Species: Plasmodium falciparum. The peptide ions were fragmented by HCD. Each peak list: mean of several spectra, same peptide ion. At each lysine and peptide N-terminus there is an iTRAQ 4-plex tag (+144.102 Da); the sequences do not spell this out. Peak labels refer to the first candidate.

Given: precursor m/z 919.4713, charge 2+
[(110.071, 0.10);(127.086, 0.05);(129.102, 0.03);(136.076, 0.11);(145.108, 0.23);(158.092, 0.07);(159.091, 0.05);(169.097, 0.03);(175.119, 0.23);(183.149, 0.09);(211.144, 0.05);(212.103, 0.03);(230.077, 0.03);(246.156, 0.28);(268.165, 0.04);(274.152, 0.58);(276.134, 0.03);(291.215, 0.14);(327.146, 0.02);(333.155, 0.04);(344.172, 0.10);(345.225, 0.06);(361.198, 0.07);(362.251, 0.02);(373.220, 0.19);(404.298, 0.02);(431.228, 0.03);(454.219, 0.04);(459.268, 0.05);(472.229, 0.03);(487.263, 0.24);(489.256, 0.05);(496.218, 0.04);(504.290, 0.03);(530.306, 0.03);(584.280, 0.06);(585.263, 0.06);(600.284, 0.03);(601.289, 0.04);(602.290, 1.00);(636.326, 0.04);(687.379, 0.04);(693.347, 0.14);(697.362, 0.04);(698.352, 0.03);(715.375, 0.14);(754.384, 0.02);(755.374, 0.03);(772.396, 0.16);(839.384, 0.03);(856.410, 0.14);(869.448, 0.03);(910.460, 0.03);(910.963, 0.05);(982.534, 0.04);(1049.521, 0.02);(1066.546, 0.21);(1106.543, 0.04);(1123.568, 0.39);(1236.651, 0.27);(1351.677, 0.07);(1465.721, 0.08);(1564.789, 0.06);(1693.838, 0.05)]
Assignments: 175.119 y1 +R; 361.198 y2 +W; 489.256 y3 +Q; 636.326 y4 +F; 693.347 y5 +G; 856.410 y6 +Y; 1066.546 y8 +PI; 1123.568 y9 +G; 1236.651 y10 +L; 1351.677 y11 +D; 1465.721 y12 +N; 1564.789 y13 +V; 274.152 b1 +E; 373.220 b2 +V; 487.263 b3 +N; 602.290 b4 +D; 715.375 b5 +L; 772.396 b6 +G; 869.448 b7 +P; 982.534 b8 +I; 158.092 y1-NH3; 344.172 y2-NH3; 472.229 y3-NH3; 839.384 y6-NH3; 1049.521 y8-NH3; 1106.543 y9-NH3; 584.280 b4-H2O; 585.263 b4-NH3; 697.362 b5-H2O; 698.352 b5-NH3; 754.384 b6-H2O; 755.374 b6-NH3; 246.156 a1; 345.225 a2; 459.268 a3; 687.379 a5; 910.460 prec-H2O++; 910.963 prec-NH3++; 183.149 int PI-CO; 211.144 int PI; 230.077 int ND; 268.165 int LGP; 276.134 int FQ; 333.155 int GFQ; 431.228 int GPIY; 496.218 int YGFQ; 136.076 imm. Y; 159.091 imm. W; 145.108 intact tag
Interpretation: EVNDLGPIYGFQWR, 99%
Molecular formula: C83[13C]3H124N21[15N]O23 | Share of listed intensity explained: 90% | Order not shown by the fragments: none